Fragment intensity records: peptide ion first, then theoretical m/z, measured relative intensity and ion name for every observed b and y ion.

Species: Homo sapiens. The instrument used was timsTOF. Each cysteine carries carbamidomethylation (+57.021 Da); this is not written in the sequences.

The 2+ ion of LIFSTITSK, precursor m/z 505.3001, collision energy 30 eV
335.193 240 y3
374.244 281 b3
448.277 240 y4
461.276 191 b4
549.324 756 y5
636.356 678 y6
783.425 999 y7
896.509 206 y8

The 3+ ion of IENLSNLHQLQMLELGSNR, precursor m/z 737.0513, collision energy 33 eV
243.134 306 b2
289.162 468 y2
357.177 199 b3
376.194 269 y3
433.215 254 y4
470.261 619 b4
524.266 269 y9++
546.299 306 y5
581.814 387 b10++
645.844 774 b11++
671.336 48 b6
675.342 206 y6
711.364 324 b12++
713.367 111 y12++
767.906 243 b13++
769.909 232 y13++
788.426 347 y7
826.930 295 y14++
832.427 277 b14++
870.446 999 y15++
919.467 125 y8
921.479 166 b8
926.989 181 y16++
984.010 295 y17++
1047.525 328 y9
1048.531 512 y18++
1049.537 92 b9
1160.609 66 y10
1162.621 147 b10
1290.680 243 b11

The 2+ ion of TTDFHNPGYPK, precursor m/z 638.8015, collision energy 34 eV
244.166 977 y2
318.130 943 b3
561.303 122 y5
602.257 599 b5
675.346 266 y6
716.300 633 b6
812.405 721 y7
870.374 999 b8
1033.437 910 b9

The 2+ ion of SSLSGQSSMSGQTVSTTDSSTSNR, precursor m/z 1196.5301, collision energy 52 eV
289.162 846 y2
560.267 670 b6
564.274 987 y5
651.306 940 y6
766.333 658 y7
865.372 870 b9
867.380 247 y8
1055.460 999 y10
1154.528 388 y11
1525.680 106 b16
1658.729 106 y16

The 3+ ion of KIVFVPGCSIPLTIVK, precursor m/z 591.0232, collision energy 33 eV
246.181 130 y2
335.729 235 y6++
341.255 210 b3
451.252 77 b8++
460.313 320 y4
488.323 163 b4
573.397 157 y5
587.392 455 b5
592.839 196 y11++
670.450 999 y6
741.466 25 b7
783.534 152 y7
870.566 116 y8
901.496 226 b8
988.528 99 b9
1030.597 155 y9
1087.618 171 y10

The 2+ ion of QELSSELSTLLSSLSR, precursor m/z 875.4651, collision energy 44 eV
462.267 568 y4
549.299 999 y5
662.383 666 y6
674.299 617 b6
876.515 989 y8
963.547 509 y9
1076.631 313 y10
1292.706 274 y12

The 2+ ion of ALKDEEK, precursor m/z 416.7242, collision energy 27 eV
276.155 252 y2
405.198 438 y3
428.250 190 b4
520.225 137 y4
648.320 999 y5
686.336 327 b6
761.404 318 y6

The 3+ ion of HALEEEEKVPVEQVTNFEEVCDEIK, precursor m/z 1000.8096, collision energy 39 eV
533.264 999 b9++
581.791 352 b10++
631.325 474 b11++
664.297 208 y5
695.846 769 b12++
709.315 467 b6
809.410 661 b14++
859.933 704 b15++
892.408 424 y7
966.453 410 b8
968.454 388 y16++
1021.451 259 y8
1055.010 395 b18++
1065.521 410 b9
1169.066 661 b20++
1282.562 604 y10
1617.812 180 b14

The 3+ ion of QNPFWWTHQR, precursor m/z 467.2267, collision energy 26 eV
303.178 356 y2
364.185 342 y5++
440.236 938 y3
457.225 446 y6++
530.759 483 y7++
541.284 558 y4
579.286 882 y8++
613.281 408 b9++
673.309 281 b5
727.363 999 y5
913.443 370 y6
1060.511 291 y7

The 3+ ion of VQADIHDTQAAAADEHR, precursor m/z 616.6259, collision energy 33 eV
312.178 856 y2
441.220 601 y3
556.247 418 y4
627.284 693 y5
661.298 999 y12++
664.341 907 b6
698.322 102 y6
717.840 887 y13++
769.359 449 y7
779.368 316 b7
810.872 662 y15++
840.396 489 y8
968.454 500 y9
1184.529 652 y11

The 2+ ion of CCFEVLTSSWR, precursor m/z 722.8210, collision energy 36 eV
321.069 507 b2
361.198 455 y2
448.230 602 y3
468.137 386 b3
535.262 592 y4
597.180 264 b4
636.310 904 y5
696.248 259 b5
749.394 999 y6
848.462 565 y7
977.505 539 y8
997.412 233 b8
1124.573 201 y9
1284.604 53 y10

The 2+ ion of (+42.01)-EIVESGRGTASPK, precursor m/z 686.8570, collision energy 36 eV
384.213 592 b3
402.235 999 y4
503.282 712 y5
513.255 712 b4
860.458 176 y9
870.432 629 b8
971.479 509 b9
989.501 629 y10
1042.516 305 b10
1129.548 888 b11
1226.601 500 b12

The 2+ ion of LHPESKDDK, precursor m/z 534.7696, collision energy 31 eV
251.150 209 b2
262.140 557 y2
505.262 313 y4
592.294 209 y5
721.336 482 y6
807.400 214 b7
818.389 999 y7